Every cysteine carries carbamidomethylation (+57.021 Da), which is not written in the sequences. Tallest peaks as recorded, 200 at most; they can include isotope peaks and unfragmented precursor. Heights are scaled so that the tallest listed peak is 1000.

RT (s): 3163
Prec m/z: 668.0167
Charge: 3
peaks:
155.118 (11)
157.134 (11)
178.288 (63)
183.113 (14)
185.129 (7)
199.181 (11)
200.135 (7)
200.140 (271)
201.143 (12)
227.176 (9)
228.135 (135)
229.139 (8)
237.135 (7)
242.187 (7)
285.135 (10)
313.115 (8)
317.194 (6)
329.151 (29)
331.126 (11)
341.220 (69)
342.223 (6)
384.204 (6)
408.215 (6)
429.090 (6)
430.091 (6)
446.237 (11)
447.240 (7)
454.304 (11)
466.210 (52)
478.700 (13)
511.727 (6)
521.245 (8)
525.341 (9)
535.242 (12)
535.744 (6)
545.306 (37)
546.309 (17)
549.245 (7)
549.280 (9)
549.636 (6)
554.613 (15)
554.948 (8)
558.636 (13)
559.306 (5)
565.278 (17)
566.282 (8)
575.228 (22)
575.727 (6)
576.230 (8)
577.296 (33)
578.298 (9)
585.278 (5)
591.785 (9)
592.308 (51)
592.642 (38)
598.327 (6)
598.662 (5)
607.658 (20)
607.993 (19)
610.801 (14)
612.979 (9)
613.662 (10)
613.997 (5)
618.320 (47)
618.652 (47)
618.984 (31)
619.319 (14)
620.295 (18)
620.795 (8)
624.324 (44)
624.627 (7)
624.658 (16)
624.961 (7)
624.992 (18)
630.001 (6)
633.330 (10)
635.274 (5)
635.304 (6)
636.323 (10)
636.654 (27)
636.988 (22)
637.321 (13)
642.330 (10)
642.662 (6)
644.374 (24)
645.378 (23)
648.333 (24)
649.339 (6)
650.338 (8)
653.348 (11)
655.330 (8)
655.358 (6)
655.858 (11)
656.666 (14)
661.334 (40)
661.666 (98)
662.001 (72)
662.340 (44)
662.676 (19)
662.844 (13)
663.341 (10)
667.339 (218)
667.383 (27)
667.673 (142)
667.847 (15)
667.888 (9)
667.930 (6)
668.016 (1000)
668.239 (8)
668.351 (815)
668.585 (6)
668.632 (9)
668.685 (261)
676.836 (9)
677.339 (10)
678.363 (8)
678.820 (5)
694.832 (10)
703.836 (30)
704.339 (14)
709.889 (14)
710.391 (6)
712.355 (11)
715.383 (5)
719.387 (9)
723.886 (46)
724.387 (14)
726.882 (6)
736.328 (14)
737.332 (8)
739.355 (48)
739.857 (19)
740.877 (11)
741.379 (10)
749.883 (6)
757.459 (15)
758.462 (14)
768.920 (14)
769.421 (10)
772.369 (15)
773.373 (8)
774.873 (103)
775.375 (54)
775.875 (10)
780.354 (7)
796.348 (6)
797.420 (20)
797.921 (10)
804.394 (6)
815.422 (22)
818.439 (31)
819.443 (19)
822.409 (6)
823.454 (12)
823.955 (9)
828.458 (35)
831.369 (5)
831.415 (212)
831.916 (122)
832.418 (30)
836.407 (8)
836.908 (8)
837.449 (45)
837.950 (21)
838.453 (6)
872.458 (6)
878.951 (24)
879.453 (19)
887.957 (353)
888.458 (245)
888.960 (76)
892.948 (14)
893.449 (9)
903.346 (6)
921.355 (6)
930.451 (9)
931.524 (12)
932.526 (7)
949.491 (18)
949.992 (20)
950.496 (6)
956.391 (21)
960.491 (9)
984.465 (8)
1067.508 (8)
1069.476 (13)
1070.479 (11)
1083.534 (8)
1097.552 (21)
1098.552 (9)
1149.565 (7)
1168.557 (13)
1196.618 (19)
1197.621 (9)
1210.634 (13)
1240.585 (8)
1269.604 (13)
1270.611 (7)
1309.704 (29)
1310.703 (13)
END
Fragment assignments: 668.016 p³⁺, 668.351 p³⁺ iso1, 887.957 y15²⁺, 200.140 a2, 668.685 p³⁺ iso2, 888.458 y15²⁺ iso1, 831.415 y14²⁺, 228.135 b2, 831.916 y14²⁺ iso1, 774.873 y13²⁺, 888.960 y15²⁺ iso2, 341.220 b3, 775.375 y13²⁺ iso1, 466.210 y3, 592.308 y15³⁺, 739.355 y12²⁺, 837.449 b15²⁺, 592.642 y15³⁺ iso1, 703.836 y11²⁺, 832.418 y14²⁺ iso2, 329.151 y2, 878.951 y15-H2O²⁺, 815.422 y6, 837.950 b15²⁺ iso1, 739.857 y12²⁺ iso1, 879.453 y15-H2O²⁺ iso1, 565.278 y4, 554.613 y14³⁺, 768.920 b14²⁺, 704.339 y11²⁺ iso1, 1269.604 y10, 1168.557 y9, 201.143 a2 iso1, 199.181 int(II-CO), 454.304 b4, 157.134 int(LA-CO), 769.421 b14²⁺ iso1, 285.135 int(HF), 775.875 y13²⁺ iso2, 694.832 y11-H2O²⁺, 719.387 b13²⁺, 525.341 b5, 227.176 int(II), 930.451 y7, 554.948 y14³⁺ iso1, 566.282 y4 iso1, 1067.508 y8, 678.363 y5, 229.139 b2 iso1, 1270.611 y10 iso1, 237.135 int(VH), 185.129 int(LA), 635.304 y10²⁺, 822.409 y14-H2O²⁺, 384.204 int(VHF), 838.453 b15²⁺ iso2, 408.215 y6²⁺, 630.001 y16³⁺, 342.223 b3 iso1
Peptide call: NIILAAHTTHDHIVHFY [0.99]
Precursor error: +3.1 ppm
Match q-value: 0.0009
Termini: one end was not made by the enzyme
Order not fixed by the main ion series: F16-Y17

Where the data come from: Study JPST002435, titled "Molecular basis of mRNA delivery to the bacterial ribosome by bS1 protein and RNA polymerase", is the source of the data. Sample species: Escherichia coli. The proteins were cleaved with trypsin. MS/MS on Orbitrap Fusion Lumos, fragmentation by HCD.